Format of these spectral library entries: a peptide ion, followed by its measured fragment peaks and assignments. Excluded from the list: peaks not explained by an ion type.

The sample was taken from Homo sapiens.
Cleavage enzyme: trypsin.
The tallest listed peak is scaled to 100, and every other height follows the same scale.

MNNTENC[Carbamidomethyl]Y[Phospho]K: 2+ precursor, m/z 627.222
m/z:550.169 intensity:25 annotation:y3, m/z:553.194 intensity:40 annotation:y8-NH3(2+), m/z:561.702 intensity:19 annotation:y8(2+)
m/z:578.232 intensity:23 annotation:parent-H3PO4(2+), m/z:664.215 intensity:46 annotation:y4, m/z:793.256 intensity:100 annotation:y5
m/z:894.309 intensity:79 annotation:y6, m/z:1008.342 intensity:19 annotation:y7
Confidence in the match: 0.99